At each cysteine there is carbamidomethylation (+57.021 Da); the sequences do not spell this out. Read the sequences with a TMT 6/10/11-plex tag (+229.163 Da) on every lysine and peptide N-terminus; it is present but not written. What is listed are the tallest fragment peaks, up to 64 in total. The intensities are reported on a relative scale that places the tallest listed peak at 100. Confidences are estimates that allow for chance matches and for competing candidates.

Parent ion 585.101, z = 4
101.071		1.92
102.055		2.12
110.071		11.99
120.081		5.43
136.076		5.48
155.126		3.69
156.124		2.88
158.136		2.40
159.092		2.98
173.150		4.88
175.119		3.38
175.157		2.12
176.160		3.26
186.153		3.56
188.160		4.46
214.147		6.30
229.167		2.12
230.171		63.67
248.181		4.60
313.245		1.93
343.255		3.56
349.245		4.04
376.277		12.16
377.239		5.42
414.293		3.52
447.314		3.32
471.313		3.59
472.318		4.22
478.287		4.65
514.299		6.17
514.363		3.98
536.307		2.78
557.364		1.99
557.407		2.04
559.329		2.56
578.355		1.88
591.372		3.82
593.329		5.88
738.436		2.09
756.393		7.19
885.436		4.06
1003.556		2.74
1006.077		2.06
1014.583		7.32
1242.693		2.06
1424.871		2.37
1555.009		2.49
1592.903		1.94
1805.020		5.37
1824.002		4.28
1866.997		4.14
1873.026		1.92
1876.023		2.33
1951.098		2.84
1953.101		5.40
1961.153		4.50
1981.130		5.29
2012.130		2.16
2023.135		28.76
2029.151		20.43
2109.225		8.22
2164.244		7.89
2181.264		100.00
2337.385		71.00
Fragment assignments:
m/z 102.055: imm. E
m/z 120.081: imm. F
m/z 136.076: imm. Y
m/z 230.171: whole tag
m/z 349.245: a1
m/z 376.277: y1
m/z 377.239: b1
m/z 478.287: b2
m/z 536.307: y2
m/z 591.372: b3
m/z 593.329: y3
m/z 738.436: b4
m/z 756.393: y4
m/z 885.436: y5
m/z 1242.693: y6
m/z 1961.153: y10
m/z 2337.385: p
Possible sequences:
  FTLFKKEYGCK	probable, 90%
Modified residues: only the fixed ones | Formula: C99[13C]16H181N19[15N]4O25S | Share of listed intensity explained: 39% | Cleavages seen: 10 of 10 | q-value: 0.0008 | Taxon: Homo sapiens | Residues whose order the peaks leave open: none

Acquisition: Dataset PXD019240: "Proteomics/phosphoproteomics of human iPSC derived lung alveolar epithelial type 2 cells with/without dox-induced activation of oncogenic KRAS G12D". This sample is of Homo sapiens origin. Sample details: strain: iPSC line with NKX2-1 GFP and SFTPC tdTomato reporters; material: iPSC-derived alveolar epithelial type 2 cells; genotype: doxycycline-inducible KRAS G12D in AAVS1; extract: whole proteome; tmt mix: doxycycline vs vehicle. The enzyme used for digestion was trypsin. Note that the instrument was Q Exactive HF-X. The software merged each recognised isotope cluster into one peak at charge 1.